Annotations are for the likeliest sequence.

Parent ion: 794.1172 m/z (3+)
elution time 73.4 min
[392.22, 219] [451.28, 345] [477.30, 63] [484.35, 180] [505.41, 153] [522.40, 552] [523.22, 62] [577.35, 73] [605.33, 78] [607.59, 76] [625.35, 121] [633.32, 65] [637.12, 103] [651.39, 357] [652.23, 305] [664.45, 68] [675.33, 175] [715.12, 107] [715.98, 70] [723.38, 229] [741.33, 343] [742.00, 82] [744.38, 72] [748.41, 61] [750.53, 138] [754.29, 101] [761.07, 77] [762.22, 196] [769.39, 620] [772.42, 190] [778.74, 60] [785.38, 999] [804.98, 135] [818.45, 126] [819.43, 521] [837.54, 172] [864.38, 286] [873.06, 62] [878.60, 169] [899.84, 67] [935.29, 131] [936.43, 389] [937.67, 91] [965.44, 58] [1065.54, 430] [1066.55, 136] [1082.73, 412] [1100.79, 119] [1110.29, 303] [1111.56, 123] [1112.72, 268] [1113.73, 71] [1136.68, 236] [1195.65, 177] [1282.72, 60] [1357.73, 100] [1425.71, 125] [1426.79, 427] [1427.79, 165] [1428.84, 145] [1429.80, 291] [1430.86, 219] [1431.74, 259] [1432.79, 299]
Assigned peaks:
y1: 451.28
b3 2+: 484.35
b5 2+: 577.35
y8-H2O 2+: 605.33
y3: 625.35
b7 2+: 675.33
b8 2+: 741.33
y4: 772.42
b9 2+: 804.98
b10 2+: 878.60
b12 2+: 965.44
b5-NH3: 1136.68
Top hit: (tmtpro)-K(tmtpro)DDVSPVMQFSSK(tmtpro), 99%
Precursor error: +0.3 ppm
Share of listed intensity explained: 16%
Bonds covered: 7 of 12
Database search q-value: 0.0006
Source protein: Protein-associating with the carboxyl-terminal domain of ezrin (SCYL3, Q8IZE3)
Protein positions: 703-715
Taxon: Homo sapiens
Measured neutral mass: 2379.330 Da
Residues the ladder does not order: K1-D3, V4-S5, P6-V7

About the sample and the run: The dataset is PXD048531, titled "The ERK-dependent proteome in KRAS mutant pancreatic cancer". The sample analysed here came from Homo sapiens. Sample details: material: cultured cells; health: pancreatic ductal adenocarcinoma (KRAS mutant); extract: total peptides (global proteome); multiplexed conditions: SCH772984 1 uM vs vehicle (DMSO), 1 h and 24 h; fraction: 15. Peptides were produced with trypsin as the protease. Fragmentation by CID; spectra measured on Orbitrap Fusion Lumos. Low-resolution MS/MS; allow 0.5 m/z on fragment masses.